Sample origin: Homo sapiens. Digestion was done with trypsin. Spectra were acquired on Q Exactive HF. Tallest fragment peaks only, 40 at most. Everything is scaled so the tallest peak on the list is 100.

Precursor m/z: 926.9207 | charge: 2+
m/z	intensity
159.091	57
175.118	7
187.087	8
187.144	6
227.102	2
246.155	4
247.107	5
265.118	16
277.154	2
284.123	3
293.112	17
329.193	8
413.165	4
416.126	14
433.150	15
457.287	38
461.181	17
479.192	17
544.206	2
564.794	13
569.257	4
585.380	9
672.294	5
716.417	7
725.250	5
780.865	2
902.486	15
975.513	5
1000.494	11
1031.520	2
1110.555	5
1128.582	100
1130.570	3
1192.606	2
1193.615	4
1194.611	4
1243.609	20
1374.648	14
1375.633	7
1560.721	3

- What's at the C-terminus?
  Lysine (K)

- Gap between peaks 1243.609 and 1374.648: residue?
  The gap equals 131.039 and corresponds to methionine (M), which has a residue mass of 131.040.

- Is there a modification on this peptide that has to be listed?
  No, there is none to report.

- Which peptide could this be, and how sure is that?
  {"EYWMDPEGEMKPGRK": "high"}

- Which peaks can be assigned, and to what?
  159.09  imm. W
227.10  internal PE
265.12  a2
284.12  internal PEG
293.11  b2
413.17  internal PEGE
433.15  internal WMD
457.29  y4
461.18  b3-H2O
479.19  b3
544.21  internal PEGEM
564.79  y10++
585.38  y5
716.42  y6
725.25  b5
780.87  y13++
902.49  y8
1031.52  y9
1128.58  y10
1243.61  y11
1374.65  y12
1560.72  y13

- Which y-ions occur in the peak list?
  y4, y5, y6, y8, y9, y10, y11, y12 and y13.